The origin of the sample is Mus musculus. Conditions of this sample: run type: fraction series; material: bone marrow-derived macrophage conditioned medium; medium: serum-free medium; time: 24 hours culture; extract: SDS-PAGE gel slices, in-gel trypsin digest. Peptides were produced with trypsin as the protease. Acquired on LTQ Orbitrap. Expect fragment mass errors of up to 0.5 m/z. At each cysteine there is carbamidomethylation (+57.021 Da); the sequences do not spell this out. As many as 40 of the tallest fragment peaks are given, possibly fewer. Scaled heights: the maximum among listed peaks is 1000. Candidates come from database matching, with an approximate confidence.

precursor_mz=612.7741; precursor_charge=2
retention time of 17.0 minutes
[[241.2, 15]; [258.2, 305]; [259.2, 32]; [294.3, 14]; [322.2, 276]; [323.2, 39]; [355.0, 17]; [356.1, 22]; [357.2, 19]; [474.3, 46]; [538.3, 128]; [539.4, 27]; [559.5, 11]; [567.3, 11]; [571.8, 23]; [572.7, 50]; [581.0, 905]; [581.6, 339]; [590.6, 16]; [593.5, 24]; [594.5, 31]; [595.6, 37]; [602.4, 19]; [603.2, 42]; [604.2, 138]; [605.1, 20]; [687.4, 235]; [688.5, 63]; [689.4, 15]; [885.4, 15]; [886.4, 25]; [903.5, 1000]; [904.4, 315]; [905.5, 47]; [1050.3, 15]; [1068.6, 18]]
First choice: RWTQDTDM(ox)R, probability 99%
Calculated mass: 1223.5353 Da | Matched intensity: 48% | Cleavages seen: 2 of 8 | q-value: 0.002 | From protein: Beta-glucuronidase (Gusb, P12265) | Residues: 110-118 | Organism: Mus musculus | Precursor neutral mass: 1223.534 Da
Peak assignments:
y2+ 322.2
y4+ 538.3
b5+ 687.4
b7+ 903.5
b7-H2O+ 885.4
b7-NH3+ 886.4
y4+ isotope 539.4
b5+ isotope 688.5
b7+ isotope 904.4